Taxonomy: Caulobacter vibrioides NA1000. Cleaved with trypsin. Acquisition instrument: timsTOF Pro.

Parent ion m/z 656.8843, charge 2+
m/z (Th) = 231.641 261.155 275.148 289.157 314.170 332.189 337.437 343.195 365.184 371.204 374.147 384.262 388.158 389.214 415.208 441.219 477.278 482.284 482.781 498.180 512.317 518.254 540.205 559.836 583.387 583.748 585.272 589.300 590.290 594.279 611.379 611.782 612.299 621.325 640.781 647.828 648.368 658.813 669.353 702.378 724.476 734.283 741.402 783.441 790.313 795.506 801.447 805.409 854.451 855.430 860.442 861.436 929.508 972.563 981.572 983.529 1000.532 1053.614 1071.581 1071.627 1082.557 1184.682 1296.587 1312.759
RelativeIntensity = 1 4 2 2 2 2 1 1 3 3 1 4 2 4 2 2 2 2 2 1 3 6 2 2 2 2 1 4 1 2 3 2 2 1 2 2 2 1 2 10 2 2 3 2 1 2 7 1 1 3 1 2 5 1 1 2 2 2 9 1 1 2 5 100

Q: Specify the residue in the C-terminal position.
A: Lysine (K).

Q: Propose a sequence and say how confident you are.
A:
  KLAAQVLAEGAGGK - 99%

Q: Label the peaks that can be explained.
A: 261.155 = y3, 332.189 = y4, 389.214 = y5, 518.254 = y6, 589.300 = y7, 702.378 = y8, 801.447 = y9, 929.508 = y10, 1000.532 = y11, 1071.581 = y12, 1184.682 = y13, 384.262 = b4, 512.317 = b5, 611.379 = b6, 724.476 = b7, 795.506 = b8, 981.572 = b10, 783.441 = y9-H2O, 983.529 = y11-NH3, 482.284 = b10-H2O(2+), 482.781 = b10-NH3(2+), 648.368 = p-NH3(2+), 1312.759 = p, 314.170 = int. LAE

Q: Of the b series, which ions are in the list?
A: b4, b5, b6, b7, b8 and b10.

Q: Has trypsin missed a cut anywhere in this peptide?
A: The count is 1, after K1.

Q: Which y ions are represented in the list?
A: y3, y4, y5, y6, y7, y8, y9, y10, y11, y12 and y13.